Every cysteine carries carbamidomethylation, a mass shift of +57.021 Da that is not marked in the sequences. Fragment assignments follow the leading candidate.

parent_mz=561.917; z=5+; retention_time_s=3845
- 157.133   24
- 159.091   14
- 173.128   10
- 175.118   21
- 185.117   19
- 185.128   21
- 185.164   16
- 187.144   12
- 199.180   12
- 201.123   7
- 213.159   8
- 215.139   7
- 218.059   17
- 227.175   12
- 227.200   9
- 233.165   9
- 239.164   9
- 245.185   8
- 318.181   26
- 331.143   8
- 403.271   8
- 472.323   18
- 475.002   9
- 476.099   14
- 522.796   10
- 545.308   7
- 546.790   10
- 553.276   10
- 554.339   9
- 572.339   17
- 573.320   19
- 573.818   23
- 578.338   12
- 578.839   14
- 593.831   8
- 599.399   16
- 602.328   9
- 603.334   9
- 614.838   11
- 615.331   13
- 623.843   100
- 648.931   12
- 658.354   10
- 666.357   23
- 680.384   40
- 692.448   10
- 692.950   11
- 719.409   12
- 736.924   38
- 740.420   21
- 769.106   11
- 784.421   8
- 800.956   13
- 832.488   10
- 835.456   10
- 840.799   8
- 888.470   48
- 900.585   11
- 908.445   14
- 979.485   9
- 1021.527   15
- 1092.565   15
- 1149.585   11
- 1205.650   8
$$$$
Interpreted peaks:
175.118  y1 +R
522.796  y8 2+
573.320  y9 2+ +T
623.843  y10 2+ +T
680.384  y11 2+ +I
736.924  y12 2+ +L
800.956  y13 2+ +Q
840.799  y21 3+
185.128  b2 +IA
1021.527  b9
1092.565  b10 +A
546.790  b10 2+
1205.650  b11 +I
603.334  b11 2+
614.838  y10-H2O 2+
615.331  y10-NH3 2+
658.354  b12-H2O 2+
157.133  a2
573.818  y9 2+ isotope
Proposed peptide: IATDTSLRYAIQLITTANLVCRRR
Reliability: 90%
Competing matches: -
Mods: only the fixed ones
Formula: C120H209N39O36S
Calculated mass: 2804.5443 Da
Intensity explained: 41%
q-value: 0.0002
Observed mass: 2804.549 Da
Residues the ladder does not order: I1-A2, D4-Y9, A17-R23

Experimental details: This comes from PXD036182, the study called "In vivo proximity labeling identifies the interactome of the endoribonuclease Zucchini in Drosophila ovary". Organism of origin: Drosophila melanogaster. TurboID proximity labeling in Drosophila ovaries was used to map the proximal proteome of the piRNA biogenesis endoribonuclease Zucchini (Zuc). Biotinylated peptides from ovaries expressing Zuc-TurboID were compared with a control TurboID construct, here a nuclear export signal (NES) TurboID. Experimental condition: material: ovary; genotype: transgenic Zucchini-TurboID; treatment: bait: Zucchini-TurboID; extract: streptavidin-enriched biotinylated peptides. Digestion enzyme: trypsin. Instrument: Orbitrap Eclipse (fragmentation by HCD).